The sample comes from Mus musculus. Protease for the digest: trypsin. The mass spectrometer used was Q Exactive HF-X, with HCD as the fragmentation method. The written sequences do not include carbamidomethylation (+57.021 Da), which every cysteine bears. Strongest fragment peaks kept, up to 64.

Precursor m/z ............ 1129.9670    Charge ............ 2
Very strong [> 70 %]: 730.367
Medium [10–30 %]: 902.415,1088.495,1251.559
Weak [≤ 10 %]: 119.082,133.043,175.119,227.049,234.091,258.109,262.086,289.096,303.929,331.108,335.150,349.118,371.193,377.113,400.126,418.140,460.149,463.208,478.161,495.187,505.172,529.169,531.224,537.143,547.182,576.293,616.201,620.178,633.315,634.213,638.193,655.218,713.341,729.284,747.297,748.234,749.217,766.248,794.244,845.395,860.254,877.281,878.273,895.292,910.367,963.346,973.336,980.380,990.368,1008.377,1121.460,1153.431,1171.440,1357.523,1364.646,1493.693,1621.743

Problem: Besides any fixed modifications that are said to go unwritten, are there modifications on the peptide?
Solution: Negative.

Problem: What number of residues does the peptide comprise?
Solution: 18 residues in total.

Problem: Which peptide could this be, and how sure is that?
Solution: TCSECQELYWGDPGLQCR 0.99

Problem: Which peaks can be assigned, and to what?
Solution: 730.37 (y6); 1088.50 (y9); 902.42 (y8); 1251.56 (y10); 1364.65 (y11); 463.21 (y3); 262.09 (b2); 335.15 (y2); 895.29 (b7); 845.40 (y7); 1008.38 (b8); 418.14 (int. ECQ); 877.28 (b7-H2O); 1171.44 (b9); 1493.69 (y12); 990.37 (b8-H2O); 175.12 (y1); 289.10 (int. CQ); 460.15 (b4-H2O); 377.11 (int. CSE); 258.11 (int. QE); 478.16 (b4); 531.22 (int. CQEL); 766.25 (b6); 1153.43 (b9-H2O); 878.27 (b7-NH3); 349.12 (b3); 713.34 (y6-NH3); 576.29 (y4); 633.32 (y5); 638.19 (b5); 1621.74 (y13); 371.19 (int. QEL); 1121.46 (parent-NH3(2+)); 748.23 (b6-H2O); 133.04 (immonium C(cam)); 505.17 (int. SECQ); 620.18 (b5-H2O); 547.18 (int. ECQE); 1357.52 (b10); 980.38 (a8); 331.11 (b3-H2O); 537.14 (int. CSEC); 400.13 (int. ECQ-H2O); 749.22 (b6-NH3); 234.09 (a2)

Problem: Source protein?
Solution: Laminin subunit beta-2 (Lamb2, Q61292), residues 1125 to 1142.